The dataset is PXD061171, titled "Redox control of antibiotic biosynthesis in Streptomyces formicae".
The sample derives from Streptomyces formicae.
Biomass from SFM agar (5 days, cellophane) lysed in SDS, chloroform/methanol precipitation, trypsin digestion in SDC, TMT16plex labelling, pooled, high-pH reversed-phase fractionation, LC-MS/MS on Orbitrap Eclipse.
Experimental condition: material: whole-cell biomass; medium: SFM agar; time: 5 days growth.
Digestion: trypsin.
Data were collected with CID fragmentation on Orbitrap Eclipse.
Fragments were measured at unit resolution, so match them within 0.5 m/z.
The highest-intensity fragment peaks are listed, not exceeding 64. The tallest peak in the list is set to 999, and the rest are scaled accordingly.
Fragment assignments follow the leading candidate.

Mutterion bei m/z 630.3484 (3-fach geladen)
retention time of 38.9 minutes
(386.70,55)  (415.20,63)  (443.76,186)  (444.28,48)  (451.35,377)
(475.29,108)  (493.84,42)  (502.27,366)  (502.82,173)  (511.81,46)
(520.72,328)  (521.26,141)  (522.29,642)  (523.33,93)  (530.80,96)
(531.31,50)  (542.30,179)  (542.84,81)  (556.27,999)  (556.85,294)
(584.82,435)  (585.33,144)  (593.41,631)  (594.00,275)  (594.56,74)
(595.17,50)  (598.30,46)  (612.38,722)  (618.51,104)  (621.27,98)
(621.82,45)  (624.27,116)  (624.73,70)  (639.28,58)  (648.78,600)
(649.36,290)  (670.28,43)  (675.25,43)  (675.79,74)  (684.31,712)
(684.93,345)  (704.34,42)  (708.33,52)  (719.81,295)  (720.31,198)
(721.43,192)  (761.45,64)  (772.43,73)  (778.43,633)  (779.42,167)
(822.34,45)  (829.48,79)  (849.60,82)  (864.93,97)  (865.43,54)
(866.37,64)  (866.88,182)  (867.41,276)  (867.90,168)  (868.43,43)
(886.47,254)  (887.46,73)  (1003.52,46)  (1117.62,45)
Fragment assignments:
ion	m/z
y1 +K[TMTpro]	451.35
y2 +A	522.29
y3 +A	593.41
y4 +Q	721.43
y5 +G	778.43
y6 +A	849.60
y8 +PG	1003.52
y8^2+	502.27
y9^2+ +G	530.80
y10 +G	1117.62
y11^2+ +C[Carbamidomethyl]	639.28
b2 +[TMTpro]-AV	475.29
b3 +H	612.38
b4 +C[Carbamidomethyl]	772.43
b4^2+	386.70
b5 +G	829.48
b5^2+	415.20
b6 +G	886.47
b6^2+	443.76
b8^2+ +PG	520.72
b9^2+ +A	556.27
b10^2+ +G	584.82
b11^2+ +Q	648.78
b12^2+ +A	684.31
b13^2+ +A	719.81
y5-17	761.45
b8-18^2+	511.81
y2 M+1	523.33
y5 M+1	779.42
b6 M+1	887.46
Peptide: [TMTpro]-AVHC[Carbamidomethyl]GGPGAGQAAK[TMTpro]
Match confidence: 99%
Modified residues: a TMTpro tag on the N-terminus, carbamidomethylation on C4 and a TMTpro tag on K14 | Chemical formula: C68[13C]14H135N21[15N]4O23S | Monoisotopic mass: 1888.0234 Da | Explained intensity: 68% | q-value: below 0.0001 | Protein: 3-hydroxyisobutyrate dehydrogenase (KY5_7617, A0A291QMI1) | Organism: Streptomyces formicae | Observed mass: 1888.023 Da | Stretches of unproven order: A1-V2, P7-G8